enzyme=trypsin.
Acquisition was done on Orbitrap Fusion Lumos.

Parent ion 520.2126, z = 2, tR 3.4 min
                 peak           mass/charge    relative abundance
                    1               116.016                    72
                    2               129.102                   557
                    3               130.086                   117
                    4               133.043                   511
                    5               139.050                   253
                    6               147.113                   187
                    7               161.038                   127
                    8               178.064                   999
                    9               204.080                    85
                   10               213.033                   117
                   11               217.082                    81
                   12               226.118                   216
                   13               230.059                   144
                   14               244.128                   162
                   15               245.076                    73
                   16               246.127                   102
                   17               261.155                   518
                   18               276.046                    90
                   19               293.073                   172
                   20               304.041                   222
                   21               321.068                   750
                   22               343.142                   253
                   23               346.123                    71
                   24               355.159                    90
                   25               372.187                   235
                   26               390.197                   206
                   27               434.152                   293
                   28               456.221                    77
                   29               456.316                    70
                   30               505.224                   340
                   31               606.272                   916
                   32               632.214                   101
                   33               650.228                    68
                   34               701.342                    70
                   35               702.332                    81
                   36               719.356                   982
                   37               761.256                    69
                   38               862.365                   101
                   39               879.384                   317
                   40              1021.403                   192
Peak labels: y6 719.36, y5 606.27, b2 321.07, y1-H2O 129.10, y2 261.16, a1 133.04, y4 505.22, y7 879.38, b3 434.15, y3-H2O 372.19, y3 390.20, y1 147.11, a2 293.07, y2-NH3 244.13, y1-NH3 130.09, b5-H2O 632.21, y7-NH3 862.37, int. TD 217.08, y6-NH3 702.33, int. DE 245.08, int. TDE 346.12, y6-H2O 701.34, b6-H2O 761.26, b5 650.23
Proposed peptides:
1) C[Carbamidomethyl]C[Carbamidomethyl]LTDENK	high
Modified residues: carbamidomethylation on C1 and carbamidomethylation on C2; Formula: C39H66N12O17S2; Theoretical neutral mass: 1038.4110 Da; Precursor error: -0.4 ppm; Explained intensity: 69%; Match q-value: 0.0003; Observed mass: 1038.411 Da; Order not fixed by the main ion series: none